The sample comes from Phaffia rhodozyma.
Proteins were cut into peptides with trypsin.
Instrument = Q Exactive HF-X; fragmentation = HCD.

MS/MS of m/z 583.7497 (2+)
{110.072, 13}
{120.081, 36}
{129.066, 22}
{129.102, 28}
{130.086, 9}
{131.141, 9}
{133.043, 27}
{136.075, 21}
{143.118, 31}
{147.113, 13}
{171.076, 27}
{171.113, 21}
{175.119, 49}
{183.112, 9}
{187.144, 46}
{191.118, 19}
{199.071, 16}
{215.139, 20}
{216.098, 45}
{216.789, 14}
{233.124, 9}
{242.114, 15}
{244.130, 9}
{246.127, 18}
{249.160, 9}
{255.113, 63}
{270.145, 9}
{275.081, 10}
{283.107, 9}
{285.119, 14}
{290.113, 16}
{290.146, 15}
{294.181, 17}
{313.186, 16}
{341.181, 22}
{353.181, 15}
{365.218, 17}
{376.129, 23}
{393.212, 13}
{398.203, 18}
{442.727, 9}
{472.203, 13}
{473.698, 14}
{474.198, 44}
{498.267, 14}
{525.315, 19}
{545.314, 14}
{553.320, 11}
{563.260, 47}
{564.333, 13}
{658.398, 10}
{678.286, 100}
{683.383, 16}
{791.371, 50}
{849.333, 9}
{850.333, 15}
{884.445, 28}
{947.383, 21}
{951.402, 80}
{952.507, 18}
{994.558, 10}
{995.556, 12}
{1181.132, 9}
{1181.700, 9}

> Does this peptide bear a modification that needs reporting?
Yes. The peptide carries the following: carbamidomethylation on C3 and carbamidomethylation on C6.

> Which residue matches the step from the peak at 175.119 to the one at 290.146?
Delta = 115.027; match: aspartate (D) (residue mass 115.027).

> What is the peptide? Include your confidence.
TNC[Carbamidomethyl]IDC[Carbamidomethyl]LDR
ID confidence: very strong
Other contenders: none close

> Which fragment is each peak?
ion	m/z
Imm-C(cam)	133.043
y1	175.119
b2-NH3	199.071
b2	216.098
y2	290.146
b3	376.129
y4	563.260
y5	678.286
y6	791.371
y7	951.402

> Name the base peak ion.
The peak at m/z 678.286 is y5: the last 5 residues (DCLDR), charge 1+.

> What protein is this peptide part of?
Phosphoinositide phosphatase SAC1 (A0A0F7SKH9), residues 611 to 619.